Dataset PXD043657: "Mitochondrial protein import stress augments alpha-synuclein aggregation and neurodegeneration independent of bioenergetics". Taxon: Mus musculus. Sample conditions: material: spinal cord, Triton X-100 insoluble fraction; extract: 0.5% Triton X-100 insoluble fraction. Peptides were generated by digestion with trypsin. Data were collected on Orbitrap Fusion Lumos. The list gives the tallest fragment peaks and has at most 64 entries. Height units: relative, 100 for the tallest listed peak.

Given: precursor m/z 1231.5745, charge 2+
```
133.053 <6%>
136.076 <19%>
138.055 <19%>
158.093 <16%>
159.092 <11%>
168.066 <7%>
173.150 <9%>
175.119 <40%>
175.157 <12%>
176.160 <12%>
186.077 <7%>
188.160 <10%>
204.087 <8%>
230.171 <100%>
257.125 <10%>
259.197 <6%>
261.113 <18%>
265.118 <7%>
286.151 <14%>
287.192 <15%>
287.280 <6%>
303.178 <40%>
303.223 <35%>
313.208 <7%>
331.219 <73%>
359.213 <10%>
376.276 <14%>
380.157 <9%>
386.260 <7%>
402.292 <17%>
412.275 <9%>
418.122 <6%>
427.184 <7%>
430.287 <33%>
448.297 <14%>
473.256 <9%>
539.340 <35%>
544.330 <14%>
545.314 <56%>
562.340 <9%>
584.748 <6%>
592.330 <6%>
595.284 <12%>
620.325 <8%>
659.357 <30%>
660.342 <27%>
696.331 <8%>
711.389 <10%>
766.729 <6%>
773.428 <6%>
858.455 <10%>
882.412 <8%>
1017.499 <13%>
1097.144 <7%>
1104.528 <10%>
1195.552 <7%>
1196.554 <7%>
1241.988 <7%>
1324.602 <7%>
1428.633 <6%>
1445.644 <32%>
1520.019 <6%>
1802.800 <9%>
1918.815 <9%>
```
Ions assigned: 136.076 -> immonium Y | 158.093 -> y(1)-NH3 | 159.092 -> immonium W | 175.119 -> y(1) | 230.171 -> tag ion | 257.125 -> internal-QQ | 265.118 -> internal-TY | 286.151 -> y(2)-NH3 | 303.178 -> y(2) | 303.223 -> a(1) | 331.219 -> b(1) | 402.292 -> a(2) | 412.275 -> b(2)-H2O | 430.287 -> b(2) | 545.314 -> b(3) | 595.284 -> y(4) | 660.342 -> b(4) | 696.331 -> y(5) | 773.428 -> b(5) | 882.412 -> y(6) | 1017.499 -> b(7) | 1104.528 -> b(8) | 1195.552 -> y(9) | 1196.554 -> y(9) 13C | 1324.602 -> b(10) | 1428.633 -> y(11)-NH3 | 1445.644 -> y(11) | 1802.800 -> y(14)
Peptide call: (tmt)-TVN(deam)DLEDSYGQQWTYEQR
Confidence: 85%
Molecular formula: C104[13C]4H157N26[15N]O39 | Calculated monoisotopic mass: 2461.1237 Da | Error: +4.4 ppm | Order not shown by the fragments: E6-D7, Y15-E16